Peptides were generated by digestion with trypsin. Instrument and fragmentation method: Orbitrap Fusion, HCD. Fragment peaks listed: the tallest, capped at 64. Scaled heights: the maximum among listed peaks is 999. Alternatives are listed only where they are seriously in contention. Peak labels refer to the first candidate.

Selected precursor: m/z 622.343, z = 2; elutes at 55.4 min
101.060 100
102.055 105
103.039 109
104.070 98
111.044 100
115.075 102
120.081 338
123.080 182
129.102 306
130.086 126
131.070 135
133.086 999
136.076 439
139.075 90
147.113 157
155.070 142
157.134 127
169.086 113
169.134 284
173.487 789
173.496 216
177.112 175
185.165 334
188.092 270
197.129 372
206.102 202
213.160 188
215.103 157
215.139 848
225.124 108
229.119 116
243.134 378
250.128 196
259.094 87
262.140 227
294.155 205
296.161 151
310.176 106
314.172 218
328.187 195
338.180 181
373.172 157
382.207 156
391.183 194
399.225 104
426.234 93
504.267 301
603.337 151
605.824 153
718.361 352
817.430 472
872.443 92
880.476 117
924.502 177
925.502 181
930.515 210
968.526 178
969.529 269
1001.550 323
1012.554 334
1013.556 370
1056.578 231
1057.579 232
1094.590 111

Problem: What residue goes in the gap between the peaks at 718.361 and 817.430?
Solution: The interval measures 99.069 and matches valine (V), residue mass 99.068.

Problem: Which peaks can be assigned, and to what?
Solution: y1 +K at 147.113 | y2 +D at 262.140 | y3 +E at 391.183 | y4 +L at 504.267 | y5 +V at 603.337 | y6 +D at 718.361 | y7 +V at 817.430 | y8 +L at 930.515 | y9 +A at 1001.550 | b2 +EL at 243.134 | b3 +A at 314.172 | y1-H2O at 129.102 | y1-NH3 at 130.086 | y3-H2O at 373.172 | b2-H2O at 225.124 | b3-H2O at 296.161 | a1 at 102.055 | a2 at 215.139 | LVD internal at 328.187 | ALVD internal at 399.225

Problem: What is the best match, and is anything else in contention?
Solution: ELALVDVLEDK, 99%

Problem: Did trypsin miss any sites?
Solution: It has none.